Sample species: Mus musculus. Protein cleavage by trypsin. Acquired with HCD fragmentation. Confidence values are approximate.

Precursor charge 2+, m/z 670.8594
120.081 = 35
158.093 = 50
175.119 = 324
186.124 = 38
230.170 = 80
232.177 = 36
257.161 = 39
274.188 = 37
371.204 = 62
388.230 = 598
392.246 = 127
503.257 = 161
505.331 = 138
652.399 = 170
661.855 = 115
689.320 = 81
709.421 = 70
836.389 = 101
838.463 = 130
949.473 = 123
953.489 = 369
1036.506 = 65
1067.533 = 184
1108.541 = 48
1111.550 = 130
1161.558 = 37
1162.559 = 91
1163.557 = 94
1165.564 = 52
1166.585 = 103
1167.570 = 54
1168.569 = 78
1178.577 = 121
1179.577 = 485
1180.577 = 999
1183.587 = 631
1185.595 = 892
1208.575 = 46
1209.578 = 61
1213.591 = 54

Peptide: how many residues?
Peptide length = 9 residues.

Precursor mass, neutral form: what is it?
1339.704 Da, found by subtracting 1.00728 from the m/z and multiplying the difference by 2.

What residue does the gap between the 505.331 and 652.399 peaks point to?
For a gap of 147.068, the match is phenylalanine (F), with residue mass 147.068.

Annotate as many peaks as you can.
175.119: y1 +R, 274.188: y2 +V, 388.230: y3 +N, 503.257: y4 +D, 689.320: y6 +GE, 836.389: y7 +F, 949.473: y8 +L, 392.246: b1 +(tmtpro)-S, 505.331: b2 +L, 652.399: b3 +F, 709.421: b4 +G, 838.463: b5 +E, 953.489: b6 +D, 1067.533: b7 +N, 158.093: y1-NH3, 257.161: y2-NH3, 371.204: y3-NH3, 661.855: precursor-H2O++, 120.081: F immonium

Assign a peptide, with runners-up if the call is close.
(tmtpro)-SLFGEDNVR (0.99)